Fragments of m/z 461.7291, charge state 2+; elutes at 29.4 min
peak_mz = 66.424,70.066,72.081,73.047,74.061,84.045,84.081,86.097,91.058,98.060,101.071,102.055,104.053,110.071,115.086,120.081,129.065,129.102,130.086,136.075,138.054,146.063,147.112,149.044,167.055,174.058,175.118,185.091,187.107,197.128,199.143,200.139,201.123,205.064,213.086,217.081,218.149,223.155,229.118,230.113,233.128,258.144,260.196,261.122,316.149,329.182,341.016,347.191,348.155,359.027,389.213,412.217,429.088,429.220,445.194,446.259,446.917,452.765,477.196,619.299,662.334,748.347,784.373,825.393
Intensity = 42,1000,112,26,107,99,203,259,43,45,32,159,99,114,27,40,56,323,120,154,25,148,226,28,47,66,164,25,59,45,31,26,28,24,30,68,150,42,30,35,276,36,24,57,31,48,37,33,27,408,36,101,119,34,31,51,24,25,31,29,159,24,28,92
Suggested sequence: PYSEVEAK
Probability: 0.99
Modifications: none
Cleavages seen: 7 of 7
Source protein: NEDD4-binding protein 2-like 2 (N4bp2l2, Q8JZS6)
Order taken from the database: none
Assigned peaks:
147.112  y1
218.149  y2
347.191  y3
446.259  y4
662.334  y6
825.393  y7
261.122  b2
348.155  b3
477.196  b4
129.102  y1-H2O
130.086  y1-NH3
200.139  y2-H2O
201.123  y2-NH3
329.182  y3-H2O
233.128  a2
217.081  SE internal
229.118  EV internal
316.149  SEV internal
445.194  SEVE internal
70.066  imm(P)
72.081  imm(V)
84.045  imm(E-H2O)
84.081  imm(K-NH3)
102.055  imm(E)
136.075  imm(Y)

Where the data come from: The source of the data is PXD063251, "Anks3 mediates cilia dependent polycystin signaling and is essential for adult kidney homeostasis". Sampled organism(s): Mus musculus. The study asks how Anks3 mediates cilia-dependent polycystin signaling in the kidney. Anks3 was immunoprecipitated from primary kidney cell cultures of an inducible Pkd1 conditional mouse line, with (Pkd1 knockout) or without (wild type) in vitro doxycycline induction, three mice each. The Anks3 interactors and phosphorylation changes were compared by label-free proteomics. Sample details: strain: Pkd1 flox/flox; Pax8rtTA; TetOCre; material: primary kidney cell culture; extract: anti-Anks3 immunoprecipitate, 75 kDa gel band. For digestion, trypsin was used. Acquisition instrument: Q Exactive Plus.